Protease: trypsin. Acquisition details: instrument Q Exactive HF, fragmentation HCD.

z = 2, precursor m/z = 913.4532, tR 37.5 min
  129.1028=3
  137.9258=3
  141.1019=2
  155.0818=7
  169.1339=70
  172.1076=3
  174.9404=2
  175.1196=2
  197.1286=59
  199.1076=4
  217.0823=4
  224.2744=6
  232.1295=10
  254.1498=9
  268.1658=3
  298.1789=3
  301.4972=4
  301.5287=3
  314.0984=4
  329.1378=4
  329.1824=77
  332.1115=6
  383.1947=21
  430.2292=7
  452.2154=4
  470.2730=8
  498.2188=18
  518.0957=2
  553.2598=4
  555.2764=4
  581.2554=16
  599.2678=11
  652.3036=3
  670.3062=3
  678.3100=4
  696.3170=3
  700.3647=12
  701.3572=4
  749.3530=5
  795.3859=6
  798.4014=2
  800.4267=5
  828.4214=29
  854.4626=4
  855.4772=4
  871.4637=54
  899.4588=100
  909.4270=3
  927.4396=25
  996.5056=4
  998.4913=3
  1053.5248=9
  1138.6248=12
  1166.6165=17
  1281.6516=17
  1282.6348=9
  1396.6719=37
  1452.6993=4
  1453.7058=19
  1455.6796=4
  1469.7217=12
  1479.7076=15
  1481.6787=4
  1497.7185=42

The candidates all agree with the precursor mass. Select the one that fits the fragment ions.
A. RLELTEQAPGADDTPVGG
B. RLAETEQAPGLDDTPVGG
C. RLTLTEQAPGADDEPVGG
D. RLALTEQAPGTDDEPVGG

It is B, RLAETEQAPGLDDTPVGG. Matched b and y ions: 8 for A, 14 for B, 6 for C and 5 for D.

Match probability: 99%
Peak assignments: 155.08 internal PG, 169.13 internal PV-28, 197.13 internal PV, 199.11 internal TP, 217.08 internal DT, 232.13 y3, 254.15 internal PVG, 268.17 internal PGL, 298.18 internal TPV, 314.10 internal DDT-18, 329.18 y4, 332.11 internal DDT, 383.19 internal PGLD, 430.23 y5, 470.27 b4, 498.22 internal PGLDD, 599.27 internal PGLDDT, 700.36 b6, 800.43 a7, 828.42 b7, 871.46 a8, 899.46 b8, 909.43 y10-18, 927.44 y10, 996.51 b9, 1053.52 b10, 1138.62 a11, 1166.62 b11, 1281.65 b12, 1396.67 b13, 1469.72 a14, 1479.71 b14-18, 1497.72 b14